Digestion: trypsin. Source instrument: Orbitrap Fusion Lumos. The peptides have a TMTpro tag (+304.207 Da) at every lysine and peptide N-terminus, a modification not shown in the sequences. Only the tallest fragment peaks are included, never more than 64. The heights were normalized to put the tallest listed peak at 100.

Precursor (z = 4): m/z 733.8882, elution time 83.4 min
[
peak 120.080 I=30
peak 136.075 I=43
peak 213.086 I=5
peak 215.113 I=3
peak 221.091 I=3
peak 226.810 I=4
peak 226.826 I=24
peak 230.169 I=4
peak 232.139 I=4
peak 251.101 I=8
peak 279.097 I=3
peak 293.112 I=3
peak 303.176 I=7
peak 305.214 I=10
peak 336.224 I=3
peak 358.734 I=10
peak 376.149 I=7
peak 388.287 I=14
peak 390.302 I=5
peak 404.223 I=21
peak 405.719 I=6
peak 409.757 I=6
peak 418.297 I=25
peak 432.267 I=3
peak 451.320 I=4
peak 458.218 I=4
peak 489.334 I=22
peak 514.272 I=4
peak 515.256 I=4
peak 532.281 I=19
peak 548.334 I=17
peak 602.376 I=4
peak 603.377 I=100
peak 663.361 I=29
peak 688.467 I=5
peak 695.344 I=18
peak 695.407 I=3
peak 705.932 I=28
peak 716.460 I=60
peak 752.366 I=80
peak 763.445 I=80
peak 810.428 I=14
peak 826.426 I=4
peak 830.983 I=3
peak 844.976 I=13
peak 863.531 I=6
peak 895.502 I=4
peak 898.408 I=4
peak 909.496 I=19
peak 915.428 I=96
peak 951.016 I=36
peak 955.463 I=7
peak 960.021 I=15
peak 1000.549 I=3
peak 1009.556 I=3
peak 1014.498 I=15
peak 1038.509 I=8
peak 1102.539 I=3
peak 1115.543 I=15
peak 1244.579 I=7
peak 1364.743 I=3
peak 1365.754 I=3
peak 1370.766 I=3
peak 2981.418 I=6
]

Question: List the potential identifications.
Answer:
1) IANLFDKDYETVYGYQTAGR (confidence 99%)

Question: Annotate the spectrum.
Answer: 120.080 Imm-F | 136.075 Imm-Y | 215.113 y2-17 | 221.091 internal-YG | 232.139 y2 | 251.101 internal-DY-28 | 279.097 internal-DY | 293.112 internal-YE | 303.176 y3 | 305.214 tag ion | 390.302 a1 | 404.223 y4 | 418.297 b1 | 458.218 y8^2 | 489.334 b2 | 514.272 y5-18 | 515.256 y5-17 | 532.281 y5 | 548.334 internal-DK | 603.377 b3 | 663.361 internal-DKD | 688.467 a4 | 695.344 y6 | 695.407 internal-FDK | 705.932 b7^2 | 716.460 b4 | 752.366 y7 | 763.445 b8^2 | 810.428 internal-FDKD | 826.426 internal-DKDY | 844.976 b9^2 | 863.531 b5 | 898.408 y8-17 | 909.496 b10^2 | 915.428 y8 | 951.016 b11-18^2 | 960.021 b11^2 | 1000.549 b12-18^2 | 1009.556 b12^2 | 1014.498 y9 | 1115.543 y10 | 1244.579 y11

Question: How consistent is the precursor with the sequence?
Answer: Error in ppm: -0.9 (calculated m/z 733.8889).